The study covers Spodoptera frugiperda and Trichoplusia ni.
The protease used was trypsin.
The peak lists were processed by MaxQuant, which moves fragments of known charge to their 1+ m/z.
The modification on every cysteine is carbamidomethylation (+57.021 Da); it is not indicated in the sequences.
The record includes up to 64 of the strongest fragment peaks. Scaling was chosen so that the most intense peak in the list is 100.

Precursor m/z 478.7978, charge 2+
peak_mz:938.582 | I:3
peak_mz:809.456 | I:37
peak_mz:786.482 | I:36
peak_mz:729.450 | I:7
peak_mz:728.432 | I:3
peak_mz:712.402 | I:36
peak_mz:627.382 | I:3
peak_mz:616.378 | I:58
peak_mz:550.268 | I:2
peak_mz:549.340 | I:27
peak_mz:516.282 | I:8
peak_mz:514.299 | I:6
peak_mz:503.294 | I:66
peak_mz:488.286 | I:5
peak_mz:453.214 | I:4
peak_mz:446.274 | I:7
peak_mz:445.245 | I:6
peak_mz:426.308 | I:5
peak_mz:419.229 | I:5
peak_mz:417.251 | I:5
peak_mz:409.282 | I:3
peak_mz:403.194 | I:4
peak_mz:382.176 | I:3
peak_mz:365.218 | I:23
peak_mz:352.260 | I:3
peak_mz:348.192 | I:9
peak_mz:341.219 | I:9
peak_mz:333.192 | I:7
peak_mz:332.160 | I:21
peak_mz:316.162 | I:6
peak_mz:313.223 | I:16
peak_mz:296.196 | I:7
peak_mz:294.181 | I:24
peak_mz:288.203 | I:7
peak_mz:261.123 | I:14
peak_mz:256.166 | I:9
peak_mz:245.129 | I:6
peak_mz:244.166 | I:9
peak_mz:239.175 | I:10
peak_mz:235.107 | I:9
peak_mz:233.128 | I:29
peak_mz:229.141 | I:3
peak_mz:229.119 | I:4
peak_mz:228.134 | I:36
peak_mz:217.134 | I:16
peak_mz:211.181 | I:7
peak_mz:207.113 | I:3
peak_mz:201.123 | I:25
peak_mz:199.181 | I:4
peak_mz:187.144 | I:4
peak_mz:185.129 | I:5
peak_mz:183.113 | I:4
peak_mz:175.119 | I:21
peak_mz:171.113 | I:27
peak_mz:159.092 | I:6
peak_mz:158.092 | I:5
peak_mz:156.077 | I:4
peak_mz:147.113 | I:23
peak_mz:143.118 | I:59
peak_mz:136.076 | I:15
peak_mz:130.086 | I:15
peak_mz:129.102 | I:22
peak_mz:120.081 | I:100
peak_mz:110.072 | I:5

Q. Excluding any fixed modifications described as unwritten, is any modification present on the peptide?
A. No, nothing to report.

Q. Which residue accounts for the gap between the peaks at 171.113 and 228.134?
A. Here the gap is 57.021, a match for glycine (G) with its residue mass of 57.021.

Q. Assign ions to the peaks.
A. 175.119 y1 | 446.274 y4 | 503.294 y5 | 616.378 y6 | 786.482 y8 | 171.113 b2 | 228.134 b3 | 341.219 b4 | 158.092 y1-NH3 | 316.162 y3-NH3 | 143.118 a2 | 313.223 a4

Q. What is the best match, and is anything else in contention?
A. GLGLLGLSAR
Match confidence: secure, 99%

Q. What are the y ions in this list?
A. y1, y4, y5, y6 and y8.

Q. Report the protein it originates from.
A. TEP1-F (LOC118278831, A0A9R0DS59, Spodoptera frugiperda), residues 1238 to 1247.

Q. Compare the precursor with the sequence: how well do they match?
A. The calculated m/z is 478.7980, so the error is -0.4 ppm.